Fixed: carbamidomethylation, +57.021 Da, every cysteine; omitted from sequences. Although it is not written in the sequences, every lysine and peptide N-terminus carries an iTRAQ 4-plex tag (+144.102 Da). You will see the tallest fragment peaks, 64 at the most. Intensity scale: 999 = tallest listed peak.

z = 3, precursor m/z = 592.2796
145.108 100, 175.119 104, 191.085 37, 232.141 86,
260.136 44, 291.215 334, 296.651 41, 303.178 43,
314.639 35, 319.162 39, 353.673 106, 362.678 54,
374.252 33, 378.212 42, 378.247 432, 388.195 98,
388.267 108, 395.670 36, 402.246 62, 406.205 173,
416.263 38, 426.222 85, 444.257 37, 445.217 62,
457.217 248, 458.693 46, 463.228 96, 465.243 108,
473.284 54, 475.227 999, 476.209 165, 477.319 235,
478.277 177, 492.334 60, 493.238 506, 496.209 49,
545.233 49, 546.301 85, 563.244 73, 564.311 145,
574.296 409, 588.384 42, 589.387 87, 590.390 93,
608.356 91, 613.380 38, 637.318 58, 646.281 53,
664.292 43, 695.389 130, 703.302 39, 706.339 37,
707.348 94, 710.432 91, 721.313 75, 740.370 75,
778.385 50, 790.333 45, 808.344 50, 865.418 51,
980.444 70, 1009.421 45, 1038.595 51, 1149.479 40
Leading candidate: DTDSTGSGSGASMVSK
Estimated probability: 90%
Alternative assignments: nothing close
PTMs: only the fixed ones
Cleavages seen: 12 of 15
From protein: Cylicin-1 (Cylc1, A0A1B0GR13)
Protein's organism: Mus musculus
Observed mass: 1773.817 Da
Order not fixed by the main ion series: T2-D3, G8-G10
Peak identities: {"intact tag": 145.108, "a1": 232.141, "b1": 260.136, "y1": 291.215, "y2": 378.247, "b3": 476.209, "y3": 477.319, "b4-H2O": 545.233, "b4": 563.244, "y4": 608.356, "b5-H2O": 646.281, "b5": 664.292, "y5": 695.389, "b6-H2O": 703.302, "b6": 721.313, "b7-H2O": 790.333, "b7": 808.344, "b10": 1009.421, "b12-H2O": 1149.479}

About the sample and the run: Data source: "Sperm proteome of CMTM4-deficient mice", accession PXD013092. Sample species: Mus musculus. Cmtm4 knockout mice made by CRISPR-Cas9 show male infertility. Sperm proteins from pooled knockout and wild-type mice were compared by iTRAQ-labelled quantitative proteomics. The protease used was trypsin. Acquisition was done on Q Exactive.